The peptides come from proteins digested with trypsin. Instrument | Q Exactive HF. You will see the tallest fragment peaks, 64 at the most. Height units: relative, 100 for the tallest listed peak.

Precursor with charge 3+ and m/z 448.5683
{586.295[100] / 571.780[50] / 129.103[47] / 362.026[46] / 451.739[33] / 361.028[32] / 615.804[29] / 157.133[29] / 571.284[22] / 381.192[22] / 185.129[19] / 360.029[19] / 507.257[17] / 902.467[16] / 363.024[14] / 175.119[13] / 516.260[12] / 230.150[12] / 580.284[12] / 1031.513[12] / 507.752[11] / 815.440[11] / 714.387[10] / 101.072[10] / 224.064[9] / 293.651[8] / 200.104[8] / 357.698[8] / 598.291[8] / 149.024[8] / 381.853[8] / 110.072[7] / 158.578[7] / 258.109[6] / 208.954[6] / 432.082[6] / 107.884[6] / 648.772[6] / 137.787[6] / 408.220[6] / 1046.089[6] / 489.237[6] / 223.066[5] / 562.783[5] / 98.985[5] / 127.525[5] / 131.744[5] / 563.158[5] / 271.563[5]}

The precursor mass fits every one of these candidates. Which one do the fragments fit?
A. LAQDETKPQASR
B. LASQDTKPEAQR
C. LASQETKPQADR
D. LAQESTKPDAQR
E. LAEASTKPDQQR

(D)

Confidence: near certain
Assignments: y1 175.119, y4 489.237, y5 586.295, y5++ 293.651, y6 714.387, y6++ 357.698, y7 815.440, y7++ 408.220, y8 902.467, y8++ 451.739, y9 1031.513, y9++ 516.260, y10++ 580.284, y11++ 615.804, b2 185.129, y9-H2O++ 507.257, y9-NH3++ 507.752, y10-H2O++ 571.284, y10-NH3++ 571.780, a2 157.133, int AQ 200.104, int TK 230.150, int QE 258.109, Q immonium 101.072